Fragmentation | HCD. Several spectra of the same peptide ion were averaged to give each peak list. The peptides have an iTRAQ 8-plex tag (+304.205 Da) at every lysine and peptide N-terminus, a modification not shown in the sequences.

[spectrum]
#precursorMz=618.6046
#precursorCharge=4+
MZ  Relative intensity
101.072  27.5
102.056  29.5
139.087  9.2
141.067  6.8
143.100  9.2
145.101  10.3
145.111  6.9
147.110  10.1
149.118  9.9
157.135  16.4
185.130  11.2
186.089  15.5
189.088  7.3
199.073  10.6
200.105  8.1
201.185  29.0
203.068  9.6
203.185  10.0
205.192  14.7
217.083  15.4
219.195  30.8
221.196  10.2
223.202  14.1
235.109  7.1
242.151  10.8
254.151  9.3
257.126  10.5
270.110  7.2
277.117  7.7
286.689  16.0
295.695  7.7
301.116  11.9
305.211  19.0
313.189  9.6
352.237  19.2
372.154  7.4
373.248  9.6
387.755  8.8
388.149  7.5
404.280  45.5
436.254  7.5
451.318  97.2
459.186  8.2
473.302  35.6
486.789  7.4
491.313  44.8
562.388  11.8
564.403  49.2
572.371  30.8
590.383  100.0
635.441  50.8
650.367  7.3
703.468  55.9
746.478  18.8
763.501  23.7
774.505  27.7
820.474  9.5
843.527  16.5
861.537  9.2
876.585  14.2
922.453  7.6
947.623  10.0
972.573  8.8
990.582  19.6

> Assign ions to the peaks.
101.072 = imm. Q | 102.056 = imm. E | 157.135 = int(LA-CO) | 185.130 = int(LA) | 186.089 = int(GQ) | 189.088 = int(SE-CO) | 199.073 = int(SE-H2O) | 200.105 = int(QA) | 203.068 = int(SD) | 217.083 = int(SE) | 235.109 = int(FS) | 242.151 = int(LQ) | 257.126 = int(GQA) | 277.117 = int(EF) | 301.116 = int(DGQ) | 305.211 = whole tag | 313.189 = int(QAL) | 372.154 = int(DGQA) | 388.149 = int(SDGQ) | 404.280 = b1+ | 451.318 = y1+ | 473.302 = b2-H2O+ | 491.313 = b2+ | 562.388 = a3+ | 564.403 = y2+ | 572.371 = b3-H2O+ | 590.383 = b3+ | 635.441 = y3+ | 703.468 = b4+ | 746.478 = y4-NH3+ | 763.501 = y4+ | 774.505 = b5+ | 843.527 = b6-H2O+ | 861.537 = b6+ | 876.585 = y5+ | 947.623 = y6+ | 972.573 = b7-H2O+ | 990.582 = b7+

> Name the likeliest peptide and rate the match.
VSVLASEFSDGQALQALK
Estimated probability: 0.99

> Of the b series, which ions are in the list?
b1, b2, b3, b4, b5, b6 and b7.

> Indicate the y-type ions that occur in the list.
y1, y2, y3, y4, y5 and y6.